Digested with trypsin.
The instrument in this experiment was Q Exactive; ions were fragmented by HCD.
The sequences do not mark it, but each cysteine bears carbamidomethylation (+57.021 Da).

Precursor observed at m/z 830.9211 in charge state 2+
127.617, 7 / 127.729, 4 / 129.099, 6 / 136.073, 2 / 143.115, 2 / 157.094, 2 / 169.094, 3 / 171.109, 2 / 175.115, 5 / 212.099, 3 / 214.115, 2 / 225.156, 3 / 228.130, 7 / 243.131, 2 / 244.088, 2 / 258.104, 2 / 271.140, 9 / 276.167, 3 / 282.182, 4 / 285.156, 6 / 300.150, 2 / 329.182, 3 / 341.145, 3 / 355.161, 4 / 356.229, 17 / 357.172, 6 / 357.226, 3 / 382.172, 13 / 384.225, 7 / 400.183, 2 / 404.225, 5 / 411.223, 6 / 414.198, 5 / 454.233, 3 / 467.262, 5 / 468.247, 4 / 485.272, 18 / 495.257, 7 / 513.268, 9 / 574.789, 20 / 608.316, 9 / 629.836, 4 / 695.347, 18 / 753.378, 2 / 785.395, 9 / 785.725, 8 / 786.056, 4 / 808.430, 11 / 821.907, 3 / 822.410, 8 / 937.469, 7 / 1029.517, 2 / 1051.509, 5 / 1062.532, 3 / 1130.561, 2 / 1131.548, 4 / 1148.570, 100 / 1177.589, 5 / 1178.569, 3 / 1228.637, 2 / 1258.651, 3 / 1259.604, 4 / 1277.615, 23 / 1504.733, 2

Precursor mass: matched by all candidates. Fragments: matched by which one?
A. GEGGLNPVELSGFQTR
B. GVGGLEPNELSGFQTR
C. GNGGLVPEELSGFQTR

The answer is B. The matched b and y ions number 8 for A, 14 for B and 6 for C.

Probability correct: 99%
What each peak is: b4 (271.140), y2 (276.167), internal EPN (341.145), a5 (356.229), b5 (384.225), y3 (404.225), internal LEPN (454.233), a6 (485.272), b6-H2O (495.257), b6 (513.268), y10(2+) (574.789), y5 (608.316), y6 (695.347), y7 (808.430), precursor-H2O(2+) (821.907), precursor-NH3(2+) (822.410), y8 (937.469), y9 (1051.509), y10-H2O (1130.561), y10-NH3 (1131.548), y10 (1148.570), y11-H2O (1259.604), y11 (1277.615), y14 (1504.733)